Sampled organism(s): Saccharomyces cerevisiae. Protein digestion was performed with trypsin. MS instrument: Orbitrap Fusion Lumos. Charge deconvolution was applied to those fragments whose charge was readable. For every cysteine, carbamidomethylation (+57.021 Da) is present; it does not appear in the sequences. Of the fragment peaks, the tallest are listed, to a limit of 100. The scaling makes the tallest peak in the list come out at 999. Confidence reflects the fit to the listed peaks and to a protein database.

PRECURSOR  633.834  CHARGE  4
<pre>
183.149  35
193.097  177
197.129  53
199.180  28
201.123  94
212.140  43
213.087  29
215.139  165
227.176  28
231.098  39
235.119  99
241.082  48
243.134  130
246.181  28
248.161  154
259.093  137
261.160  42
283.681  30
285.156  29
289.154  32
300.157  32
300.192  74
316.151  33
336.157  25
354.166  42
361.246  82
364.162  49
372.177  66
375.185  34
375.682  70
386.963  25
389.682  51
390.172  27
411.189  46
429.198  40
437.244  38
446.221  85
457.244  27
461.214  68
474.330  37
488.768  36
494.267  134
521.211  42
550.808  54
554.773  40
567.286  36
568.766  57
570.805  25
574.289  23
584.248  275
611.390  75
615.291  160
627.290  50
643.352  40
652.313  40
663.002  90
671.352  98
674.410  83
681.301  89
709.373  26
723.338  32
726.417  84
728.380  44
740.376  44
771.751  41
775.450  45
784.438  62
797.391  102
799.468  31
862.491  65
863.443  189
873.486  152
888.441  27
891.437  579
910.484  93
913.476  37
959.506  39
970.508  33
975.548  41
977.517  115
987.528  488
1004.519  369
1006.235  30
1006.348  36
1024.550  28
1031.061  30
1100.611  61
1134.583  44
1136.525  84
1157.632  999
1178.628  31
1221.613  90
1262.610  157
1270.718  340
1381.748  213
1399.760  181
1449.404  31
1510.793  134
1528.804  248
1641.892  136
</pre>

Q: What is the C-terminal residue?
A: K, that is, lysine.

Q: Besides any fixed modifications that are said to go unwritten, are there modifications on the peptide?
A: No, there is none to report.

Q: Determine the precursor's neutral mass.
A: The value is 2531.307 Da, the product of (m/z − 1.00728) and 4.

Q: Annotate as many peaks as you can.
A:
193.097,a2+
197.129,int. IT-H2O
199.180,int. LL-CO
215.139,int. IT
227.176,int. LL
231.098,int. EE-CO
235.119,int. PH
241.082,int. EE-H2O
243.134,int. LE
248.161,y2+
259.093,int. EE
285.156,int. GIN
300.157,int. EIG
354.166,int. LEE-H2O
361.246,y3+
364.162,int. PHE
372.177,int. LEE
389.682,b7++
429.198,int. EEIG
437.244,y7++
446.221,b8++
461.214,int. PHEP
474.330,y4+
494.267,y8++
550.808,y9++
567.286,b10++
570.805,y10-NH3++
584.248,b5+
611.390,y5+
671.352,int. PHEPPL
681.301,b6+
726.417,y6+
863.443,a8+
873.486,y7+
891.437,b8+
970.508,y8-NH3+
987.528,y8+
1004.519,b9+
1100.611,y9+
1134.583,b20-NH3++
1157.632,y10+
1262.610,b11+
1270.718,y11+
1381.748,y12-H2O+
1399.760,y12+
1510.793,y13-H2O+
1528.804,y13+
1641.892,y14+

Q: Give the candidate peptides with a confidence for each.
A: GYPHEPPLLEEIGINFDHIITK, probability 0.99